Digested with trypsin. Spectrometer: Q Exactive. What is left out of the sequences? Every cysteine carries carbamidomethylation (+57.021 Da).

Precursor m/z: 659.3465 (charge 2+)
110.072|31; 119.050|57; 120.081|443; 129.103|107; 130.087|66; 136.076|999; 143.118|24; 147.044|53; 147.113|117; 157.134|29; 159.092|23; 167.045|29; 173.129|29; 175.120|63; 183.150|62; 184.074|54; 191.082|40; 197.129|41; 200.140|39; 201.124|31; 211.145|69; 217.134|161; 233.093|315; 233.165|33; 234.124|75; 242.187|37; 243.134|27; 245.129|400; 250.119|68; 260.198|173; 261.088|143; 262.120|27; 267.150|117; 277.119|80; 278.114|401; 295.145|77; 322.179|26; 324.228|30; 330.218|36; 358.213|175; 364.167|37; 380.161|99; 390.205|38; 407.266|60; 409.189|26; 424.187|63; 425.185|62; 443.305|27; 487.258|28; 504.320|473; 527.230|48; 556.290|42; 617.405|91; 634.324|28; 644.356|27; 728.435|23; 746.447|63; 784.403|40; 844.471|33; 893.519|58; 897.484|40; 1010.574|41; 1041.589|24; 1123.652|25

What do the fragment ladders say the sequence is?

The precursor at m/z 659.3465, charge 2+, has a neutral mass of 1316.678 Da.

y series from the C-terminal end, starting value H2O + H+ (19.018):
y1 147.113: +128.095 = K
y2 260.198: +113.085 = L/I
y3 407.266: +147.068 = F
y4 504.320: +97.054 = P
y5 617.405: +113.085 = L/I
y6 746.447: +129.042 = E
y7 893.519: +147.072 = F
Remainder from the last y ion to MH+: 424.17 = a gap (residues unknown)

With a proton (1.007) as the starting point, the b ladder from the N-terminus reads:
b2 278.114: +277.107 = a gap, perhaps N + Y
b3 425.185: +147.071 = F

The steps fix [gap 277.107]FFELPFLK, where a mass stands for residues that they leave open. Any L could be I.

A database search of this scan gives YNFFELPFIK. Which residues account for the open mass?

Gap 277.107 -> YN (277.106)
Total: 1316.681 Da calculated, 1316.678 Da from the precursor.

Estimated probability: 99%
Annotation:
y1: 147.113
y2: 260.198
y3: 407.266
y4: 504.320
y5: 617.405
y6: 746.447
y7: 893.519
b2: 278.114
b3: 425.185
y1-H2O: 129.103
y1-NH3: 130.087
y2-H2O: 242.187
y6-H2O: 728.435
b2-NH3: 261.088
a2: 250.119
internal-LP-CO: 183.150
internal-LP: 211.145
internal-PF-CO: 217.134
internal-NF-CO: 234.124
internal-EL: 243.134
internal-PF: 245.129
internal-NF: 262.120
internal-FF-CO: 267.150
internal-FE: 277.119
internal-FF: 295.145
internal-LPF: 358.213
internal-FEL: 390.205
internal-NFF: 409.189
internal-FFE: 424.187
internal-FELP: 487.258
immonium F: 120.081
immonium Y: 136.076